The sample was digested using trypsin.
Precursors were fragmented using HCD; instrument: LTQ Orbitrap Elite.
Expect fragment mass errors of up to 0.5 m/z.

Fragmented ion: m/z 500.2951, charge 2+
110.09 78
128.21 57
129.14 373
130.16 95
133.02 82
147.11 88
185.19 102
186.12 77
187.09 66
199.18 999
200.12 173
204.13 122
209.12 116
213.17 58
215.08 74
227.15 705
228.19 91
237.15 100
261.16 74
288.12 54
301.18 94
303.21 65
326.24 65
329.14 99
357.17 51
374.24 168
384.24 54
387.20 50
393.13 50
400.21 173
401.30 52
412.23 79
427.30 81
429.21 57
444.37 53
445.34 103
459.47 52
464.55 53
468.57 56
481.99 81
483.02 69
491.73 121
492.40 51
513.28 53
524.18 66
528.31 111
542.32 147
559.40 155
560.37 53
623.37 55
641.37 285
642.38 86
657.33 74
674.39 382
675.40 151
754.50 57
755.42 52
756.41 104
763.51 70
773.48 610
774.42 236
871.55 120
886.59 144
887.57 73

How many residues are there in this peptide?
A total of 9 residues.

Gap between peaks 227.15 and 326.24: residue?
Difference 99.09, in line with valine (V) (residue mass 99.07).

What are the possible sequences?
ILVDNAKLN - 0.99

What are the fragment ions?
- y1, 133.02
- a2, 199.18
- b2-18, 209.12
- b2, 227.15
- b3, 326.24
- y3-17, 357.17
- y3, 374.24
- y4-18, 427.30
- y4, 445.34
- y5-17, 542.32
- y5, 559.40
- y5 iso1, 560.37
- y6-17, 657.33
- y6, 674.39
- y6 iso1, 675.40
- b7, 754.50
- y7-17, 756.41
- y7, 773.48
- y7 iso1, 774.42
- y8, 886.59
- y8 iso1, 887.57

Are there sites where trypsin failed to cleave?
1 missed: after K7.

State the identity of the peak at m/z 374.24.
The identity of the m/z 374.24 peak is y3: the last 3 residues (KLN), charge 1+.